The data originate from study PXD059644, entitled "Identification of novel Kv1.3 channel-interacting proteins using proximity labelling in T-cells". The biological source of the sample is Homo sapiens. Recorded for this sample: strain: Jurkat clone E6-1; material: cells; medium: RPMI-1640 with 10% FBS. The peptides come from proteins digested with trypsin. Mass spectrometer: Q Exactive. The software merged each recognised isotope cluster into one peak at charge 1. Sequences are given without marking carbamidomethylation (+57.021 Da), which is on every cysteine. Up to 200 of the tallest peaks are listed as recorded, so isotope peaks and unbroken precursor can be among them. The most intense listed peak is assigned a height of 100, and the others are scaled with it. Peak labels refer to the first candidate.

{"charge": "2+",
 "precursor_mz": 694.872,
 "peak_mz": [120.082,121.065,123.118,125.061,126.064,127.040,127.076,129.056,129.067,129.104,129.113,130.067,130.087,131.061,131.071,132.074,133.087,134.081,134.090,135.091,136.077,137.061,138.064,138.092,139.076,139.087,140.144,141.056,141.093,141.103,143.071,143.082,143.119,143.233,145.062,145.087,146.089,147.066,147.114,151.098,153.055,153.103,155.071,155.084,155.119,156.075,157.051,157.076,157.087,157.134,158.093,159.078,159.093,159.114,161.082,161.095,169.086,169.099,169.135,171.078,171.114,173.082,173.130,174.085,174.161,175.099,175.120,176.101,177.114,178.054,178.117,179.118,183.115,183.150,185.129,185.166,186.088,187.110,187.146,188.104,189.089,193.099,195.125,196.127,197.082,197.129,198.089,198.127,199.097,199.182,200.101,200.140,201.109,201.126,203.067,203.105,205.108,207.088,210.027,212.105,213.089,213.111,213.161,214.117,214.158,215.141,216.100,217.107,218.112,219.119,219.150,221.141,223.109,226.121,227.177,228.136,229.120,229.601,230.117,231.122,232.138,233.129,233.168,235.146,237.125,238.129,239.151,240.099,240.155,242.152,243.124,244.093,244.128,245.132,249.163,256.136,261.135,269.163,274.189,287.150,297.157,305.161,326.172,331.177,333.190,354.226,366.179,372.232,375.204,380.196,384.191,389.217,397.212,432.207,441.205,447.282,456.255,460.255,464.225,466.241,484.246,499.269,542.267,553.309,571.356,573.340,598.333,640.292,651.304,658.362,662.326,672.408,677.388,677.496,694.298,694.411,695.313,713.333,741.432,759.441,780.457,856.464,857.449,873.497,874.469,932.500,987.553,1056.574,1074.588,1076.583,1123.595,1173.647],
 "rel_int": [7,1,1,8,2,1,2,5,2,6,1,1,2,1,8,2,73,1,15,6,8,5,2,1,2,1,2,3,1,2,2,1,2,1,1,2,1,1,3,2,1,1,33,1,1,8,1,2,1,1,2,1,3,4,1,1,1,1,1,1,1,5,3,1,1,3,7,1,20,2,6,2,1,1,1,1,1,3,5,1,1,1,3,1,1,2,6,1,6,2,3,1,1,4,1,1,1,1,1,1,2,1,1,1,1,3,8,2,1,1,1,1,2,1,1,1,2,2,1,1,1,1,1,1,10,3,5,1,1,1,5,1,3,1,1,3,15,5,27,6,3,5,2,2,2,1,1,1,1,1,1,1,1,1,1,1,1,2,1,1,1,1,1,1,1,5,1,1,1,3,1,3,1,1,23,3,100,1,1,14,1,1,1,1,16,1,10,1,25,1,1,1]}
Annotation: 129.067 b2; 129.113 immonium R; 158.093 y1-NH3; 175.120 y1; 188.104 a3; 198.089 b3-H2O; 216.100 b3; 274.189 y2; 297.157 b4-H2O; 384.191 b5-H2O; 389.217 y3; 460.255 y4; 573.340 y5; 672.408 y6; 741.432 y7-H2O; 759.441 y7; 856.464 y8-H2O; 857.449 y8-NH3; 874.469 y8; 987.553 y9; 1056.574 y10-H2O; 1074.588 y10; 1173.647 y11
First choice: AGSVSLDSVLADVR
Match probability: 0.99
Modifications: none | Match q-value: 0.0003 | Source protein: Formin-like protein 1 (FMNL1, O95466) | Protein positions: 907-920 | Organism: Homo sapiens